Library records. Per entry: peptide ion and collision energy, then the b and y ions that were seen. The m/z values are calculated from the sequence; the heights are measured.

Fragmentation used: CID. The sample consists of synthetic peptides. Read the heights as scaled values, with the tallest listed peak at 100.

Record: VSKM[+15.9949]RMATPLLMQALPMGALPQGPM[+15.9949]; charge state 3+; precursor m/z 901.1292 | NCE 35
- 263.106, 5 [y2]
- 315.203, 1 [b3]
- 320.127, 7 [y3]
- 375.193, 1 [b6(2+)]
- 448.186, 1 [y4]
- 461.236, 2 [b8(2+)]
- 545.239, 31 [y5]
- 566.304, 2 [b10(2+)]
- 618.339, 1 [b5]
- 622.846, 5 [b11(2+)]
- 658.323, 4 [y6]
- 688.367, 12 [b12(2+)]
- 729.360, 1 [y7]
- 749.380, 2 [b6]
- 752.396, 13 [b13(2+)]
- 786.381, 4 [y8]
- 787.914, 50 [b14(2+)]
- 820.417, 4 [b7]
- 844.456, 74 [b15(2+)]
- 892.983, 3 [b16(2+)]
- 917.422, 1 [y9]
- 921.464, 3 [b8]
- 958.503, 5 [b17(2+)]
- 987.014, 4 [b18(2+)]
- 1014.475, 42 [y10]
- 1018.517, 1 [b9]
- 1022.532, 12 [b19(2+)]
- 1079.074, 100 [b20(2+)]
- 1120.575, 1 [y21(2+)]
- 1127.559, 8 [y11]
- 1127.601, 8 [b21(2+)]
- 1131.601, 1 [b10]
- 1191.630, 36 [b22(2+)]
- 1194.092, 1 [y22(2+)]
- 1198.596, 4 [y12]
- 1220.141, 32 [b23(2+)]
- 1244.685, 1 [b11]
- 1268.667, 1 [b24(2+)]
- 1301.656, 1 [y24(2+)]
- 1326.654, 8 [y13]
- 1375.726, 1 [b12]
- 1457.695, 2 [y14]
- 1503.784, 1 [b13]
- 1570.779, 1 [y15]
- 1574.822, 1 [b14]
- 1687.906, 1 [b15]
- 1780.916, 1 [y17]

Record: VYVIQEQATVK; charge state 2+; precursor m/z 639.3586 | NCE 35
- 246.181, 6 [y2]
- 263.139, 55 [b2]
- 338.187, 1 [y6(2+)]
- 347.229, 16 [y3]
- 362.207, 53 [b3]
- 402.217, 2 [y7(2+)]
- 418.266, 19 [y4]
- 458.759, 4 [y8(2+)]
- 475.292, 20 [b4]
- 508.293, 21 [y9(2+)]
- 546.325, 22 [y5]
- 589.824, 12 [y10(2+)]
- 603.350, 18 [b5]
- 675.367, 45 [y6]
- 732.393, 11 [b6]
- 803.426, 92 [y7]
- 860.451, 14 [b7]
- 916.510, 100 [y8]
- 931.488, 17 [b8]
- 1015.578, 83 [y9]
- 1032.536, 8 [b9]
- 1131.604, 7 [b10]
- 1178.642, 1 [y10]

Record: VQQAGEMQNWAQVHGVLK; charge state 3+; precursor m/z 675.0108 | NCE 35
- 228.134, 7 [b2]
- 260.197, 1 [y2]
- 277.176, 1 [y5(2+)]
- 326.711, 1 [y6(2+)]
- 356.193, 4 [b3]
- 359.265, 1 [y3]
- 390.740, 1 [y7(2+)]
- 416.287, 1 [y4]
- 426.259, 1 [y8(2+)]
- 427.230, 3 [b4]
- 484.251, 1 [b5]
- 519.298, 1 [y9(2+)]
- 553.346, 2 [y5]
- 576.320, 2 [y10(2+)]
- 613.294, 1 [b6]
- 640.349, 2 [y11(2+)]
- 652.414, 2 [y6]
- 705.869, 6 [y12(2+)]
- 744.334, 1 [b7]
- 770.390, 3 [y13(2+)]
- 780.473, 1 [y7]
- 798.901, 27 [y14(2+)]
- 804.373, 1 [b14(2+)]
- 832.884, 1 [b15(2+)]
- 834.420, 34 [y15(2+)]
- 851.510, 2 [y8]
- 872.393, 1 [b8]
- 882.418, 1 [b16(2+)]
- 898.449, 100 [y16(2+)]
- 938.960, 1 [b17(2+)]
- 962.478, 1 [y17(2+)]
- 986.436, 1 [b9]
- 1037.589, 1 [y9]
- 1151.632, 1 [y10]
- 1172.515, 1 [b10]
- 1243.552, 1 [b11]
- 1279.691, 1 [y11]
- 1410.731, 1 [y12]
- 1470.679, 1 [b13]
- 1539.774, 1 [y13]
- 1596.795, 1 [y14]